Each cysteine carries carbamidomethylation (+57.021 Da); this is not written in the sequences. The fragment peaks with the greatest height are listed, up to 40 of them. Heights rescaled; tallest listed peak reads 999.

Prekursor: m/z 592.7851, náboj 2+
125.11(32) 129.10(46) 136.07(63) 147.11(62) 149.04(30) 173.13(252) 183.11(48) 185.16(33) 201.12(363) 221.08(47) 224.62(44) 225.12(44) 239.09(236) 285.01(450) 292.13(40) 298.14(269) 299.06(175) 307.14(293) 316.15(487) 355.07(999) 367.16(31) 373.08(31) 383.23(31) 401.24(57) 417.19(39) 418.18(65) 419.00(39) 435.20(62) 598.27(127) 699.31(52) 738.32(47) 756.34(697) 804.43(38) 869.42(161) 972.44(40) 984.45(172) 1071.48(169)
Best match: LSDIGTYQCK
Confidence in the match: 99%
Modified residues: only the fixed ones | Chemical formula: C50H81N13O18S | Calculated mass: 1183.5543 Da | Share of listed intensity explained: 60% | Observed mass: 1183.556 Da | Residues the ladder does not order: none
Ion assignments:
125.11(32) [unknown] 129.10(46) [y1-H2O+] 136.07(63) [imm(Y)] 147.11(62) [y1+] 149.04(30) [unknown] 173.13(252) [a2+] 183.11(48) [b2-H2O+] 185.16(33) [unknown] 201.12(363) [b2+] 221.08(47) [unknown] 224.62(44) [unknown] 225.12(44) [unknown] 239.09(236) [unknown] 285.01(450) [unknown] 292.13(40) [int. YQ] 298.14(269) [b3-H2O+] 299.06(175) [unknown] 307.14(293) [y2+] 316.15(487) [b3+] 355.07(999) [unknown] 367.16(31) [unknown] 373.08(31) [unknown] 383.23(31) [unknown] 401.24(57) [unknown] 417.19(39) [y3-H2O+] 418.18(65) [y3-NH3+] 419.00(39) [unknown] 435.20(62) [y3+] 598.27(127) [y4+] 699.31(52) [y5+] 738.32(47) [y6-H2O+] 756.34(697) [y6+] 804.43(38) [unknown] 869.42(161) [y7+] 972.44(40) [unknown] 984.45(172) [y8+] 1071.48(169) [y9+]

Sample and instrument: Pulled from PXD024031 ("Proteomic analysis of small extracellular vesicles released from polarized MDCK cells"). Organism of origin: Canis lupus familiaris. Recorded for this sample: strain: MDCK; material: small extracellular vesicles (100,000 g pellet) from conditioned medium; medium: culture medium without fetal bovine serum. Protease used: trypsin. Which instrument? Q Exactive.